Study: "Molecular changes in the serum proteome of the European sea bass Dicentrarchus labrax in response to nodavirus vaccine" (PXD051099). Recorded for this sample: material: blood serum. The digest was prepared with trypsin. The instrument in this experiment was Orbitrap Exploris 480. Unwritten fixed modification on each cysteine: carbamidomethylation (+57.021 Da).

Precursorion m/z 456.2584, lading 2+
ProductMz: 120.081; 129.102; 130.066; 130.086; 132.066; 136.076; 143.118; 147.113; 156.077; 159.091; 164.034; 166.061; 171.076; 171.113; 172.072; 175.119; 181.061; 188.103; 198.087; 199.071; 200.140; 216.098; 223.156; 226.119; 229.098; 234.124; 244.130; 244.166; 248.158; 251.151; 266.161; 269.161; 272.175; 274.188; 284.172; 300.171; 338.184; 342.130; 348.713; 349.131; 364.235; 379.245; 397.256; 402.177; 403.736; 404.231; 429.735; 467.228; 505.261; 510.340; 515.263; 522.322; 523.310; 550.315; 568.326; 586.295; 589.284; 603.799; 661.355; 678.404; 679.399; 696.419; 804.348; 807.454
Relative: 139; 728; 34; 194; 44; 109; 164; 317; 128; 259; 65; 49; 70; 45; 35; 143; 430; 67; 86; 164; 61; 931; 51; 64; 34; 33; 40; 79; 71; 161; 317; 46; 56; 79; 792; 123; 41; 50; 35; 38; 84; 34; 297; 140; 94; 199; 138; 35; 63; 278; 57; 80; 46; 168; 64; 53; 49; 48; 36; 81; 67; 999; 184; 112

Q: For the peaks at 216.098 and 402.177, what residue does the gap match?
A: That is a gap of 186.079, so it matches tryptophan (W) (residue mass 186.079).

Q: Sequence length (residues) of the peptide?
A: It has 7 residues.

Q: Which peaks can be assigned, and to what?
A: 147.113: y1, 284.172: y2, 397.256: y3, 510.340: y4, 696.419: y5, 348.713: y5²⁺, 216.098: b2, 402.177: b3, 515.263: b4, 129.102: y1-H2O, 130.086: y1-NH3, 266.161: y2-H2O, 379.245: y3-H2O, 679.399: y5-NH3, 807.454: y6-NH3, 404.231: y6-NH3²⁺, 198.087: b2-H2O, 199.071: b2-NH3, 188.103: a2, 223.156: int IH-CO, 251.151: int IH, 272.175: int WL-CO, 300.171: int WL, 364.235: int LIH, 550.315: int WLIH, 159.091: imm(W)

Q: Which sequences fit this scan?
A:
* SQWLIHK (confidence 0.99)

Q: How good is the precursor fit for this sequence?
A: The m/z should be 456.2585 in theory, so the error is -0.3 ppm.

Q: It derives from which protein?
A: Uncharacterized protein (LOC127362983, A0A8C4DQW5), residues 82 to 88.

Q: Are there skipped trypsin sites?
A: Missed sites: 0.